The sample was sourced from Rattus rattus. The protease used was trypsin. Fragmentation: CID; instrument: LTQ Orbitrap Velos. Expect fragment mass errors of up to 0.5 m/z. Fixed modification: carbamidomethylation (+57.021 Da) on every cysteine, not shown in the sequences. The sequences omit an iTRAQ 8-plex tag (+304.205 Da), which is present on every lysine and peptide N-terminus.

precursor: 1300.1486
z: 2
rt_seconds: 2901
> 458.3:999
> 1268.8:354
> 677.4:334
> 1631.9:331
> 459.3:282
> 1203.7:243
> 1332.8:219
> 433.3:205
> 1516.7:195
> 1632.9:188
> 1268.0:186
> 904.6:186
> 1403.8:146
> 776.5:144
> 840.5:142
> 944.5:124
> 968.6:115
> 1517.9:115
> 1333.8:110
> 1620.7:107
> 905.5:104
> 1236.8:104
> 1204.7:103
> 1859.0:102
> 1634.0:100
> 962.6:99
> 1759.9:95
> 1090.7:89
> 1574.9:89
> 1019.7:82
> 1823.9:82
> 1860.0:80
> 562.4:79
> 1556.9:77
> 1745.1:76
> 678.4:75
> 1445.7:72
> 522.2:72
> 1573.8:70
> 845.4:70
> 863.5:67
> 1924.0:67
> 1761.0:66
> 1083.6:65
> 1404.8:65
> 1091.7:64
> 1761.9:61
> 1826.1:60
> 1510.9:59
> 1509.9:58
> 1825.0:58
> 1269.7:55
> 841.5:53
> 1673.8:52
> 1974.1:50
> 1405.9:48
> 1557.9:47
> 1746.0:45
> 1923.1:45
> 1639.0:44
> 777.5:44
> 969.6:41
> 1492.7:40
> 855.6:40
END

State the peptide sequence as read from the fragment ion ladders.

For the precursor at m/z 1300.1486 in charge state 2+, the neutral mass is 2598.283 Da.

Reading the y ions from the C-terminus, with water plus a proton (19.018) as the start:
y ion 522.2: +503.2 = tentatively A + K(+304.21), order unknown
y ion 855.6: +333.4 = tentatively F + W, or M(+15.99) + W, order unknown
y ion 968.6: +113.0 = L/I
y ion 1083.6: +115.0 = D
y ion 1509.9: +426.3 = a stretch of undetermined residues
y ion 1823.9: +314.0 = tentatively Q + W, order unknown
y ion 1923.1: +99.2 = V
Remaining mass between the last y ion and MH+: 676.2 = a mass that would fit W + W, after taking off the terminal +304.21

The b series goes from the N-terminus, and its starting value is a proton (1.007):
b1 433.3: +432.3 = Q with the terminal +304.21
b2 562.4: +129.1 = E
b3 677.4: +115.0 = D
b4 776.5: +99.1 = V
b5 863.5: +87.0 = S
b6 962.6: +99.1 = V
b7 1090.7: +128.1 = Q
b8 1203.7: +113.0 = L/I
b9 1332.8: +129.1 = E
b10 1403.8: +71.0 = A
b11 1516.7: +112.9 = L/I
b12 1631.9: +115.2 = D
b13 1745.1: +113.2 = L/I

Putting the steps together: QEDVSVQLEALDL<333.4><503.2>. This is not a full sequence. L is written for L/I.

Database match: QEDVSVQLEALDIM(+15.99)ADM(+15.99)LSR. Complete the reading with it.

333.4: M(+15.99)AD, 333.099 by calculation
503.2: M(+15.99)LSR, 503.253 by calculation
Calculated mass 2598.282 Da; observed 2598.283 Da.

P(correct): 99%
Assigned peaks:
- 677.4: b3
- 1631.9: b12
- 1203.7: b8
- 1332.8: b9
- 433.3: b1
- 1516.7: b11
- 1632.9: b12+i
- 1403.8: b10
- 776.5: b4
- 944.5: b6-H2O
- 968.6: y8
- 1517.9: b11+i
- 1333.8: b9+i
- 1204.7: b8+i
- 962.6: b6
- 1090.7: b7
- 1019.7: y18^2
- 1823.9: y16
- 562.4: b2
- 1745.1: b13
- 678.4: b3+i
- 522.2: y4
- 845.4: b5-H2O
- 863.5: b5
- 1083.6: y9
- 1404.8: b10+i
- 1091.7: b7+i
- 1510.9: y13+i
- 1509.9: y13
- 1825.0: y16+i
- 1746.0: b13+i
- 1923.1: y17
- 777.5: b4+i
- 969.6: y8+i
- 1492.7: y13-NH3
- 855.6: y7